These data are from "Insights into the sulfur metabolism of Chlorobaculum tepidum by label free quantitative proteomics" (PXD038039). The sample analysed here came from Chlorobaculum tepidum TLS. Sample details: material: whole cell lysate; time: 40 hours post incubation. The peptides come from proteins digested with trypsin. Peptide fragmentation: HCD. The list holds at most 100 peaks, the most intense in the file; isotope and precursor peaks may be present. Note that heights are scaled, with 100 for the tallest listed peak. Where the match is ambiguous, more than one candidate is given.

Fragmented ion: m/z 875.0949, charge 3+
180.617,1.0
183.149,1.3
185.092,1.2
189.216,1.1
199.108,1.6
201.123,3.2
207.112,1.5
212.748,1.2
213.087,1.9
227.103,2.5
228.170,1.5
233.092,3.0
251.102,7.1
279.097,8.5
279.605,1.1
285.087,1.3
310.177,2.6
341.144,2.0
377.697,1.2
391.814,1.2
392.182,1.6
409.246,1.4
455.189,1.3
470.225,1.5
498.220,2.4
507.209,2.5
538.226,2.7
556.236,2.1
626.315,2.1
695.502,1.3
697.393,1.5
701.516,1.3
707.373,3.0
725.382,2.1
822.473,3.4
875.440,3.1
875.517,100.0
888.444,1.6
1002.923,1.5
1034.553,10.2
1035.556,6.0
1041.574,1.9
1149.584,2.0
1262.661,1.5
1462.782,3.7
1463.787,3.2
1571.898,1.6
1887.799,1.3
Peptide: YDLDPENNTVSLLDPDEGVKVYK 0.90
PTMs: none
Chemical formula: C116H179N27O42
Monoisotopic mass: 2622.2701 Da
Mass error: -2.8 ppm
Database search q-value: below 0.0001
Protein's organism: Chlorobaculum tepidum
Measured neutral mass: 2622.263 Da
Residues whose order the peaks leave open: Y1-D2, P5-V10, S11-L12, P15-D16, E17-K20, Y22-K23
Assigned peaks:
y(2)	310.177
y(3)	409.246
y(7)	822.473
y(9)	1034.553
y(10)	1149.584
y(11)	1262.661
y(13)	1462.782
b(2)	279.097
b(3)	392.182
b(4)	507.209
a(2)	251.102
int(DP-CO)	185.092
int(PE-CO)	199.108
int(TV)	201.123
int(DP)	213.087
int(PE)	227.103
int(VK)	228.170
int(PEN)	341.144
int(PENN)	455.189
int(PDEGV)	498.220
int(PENNT)	556.236
int(PDEGVK)	626.315
y(9) isotope	1035.556
y(13) isotope	1463.787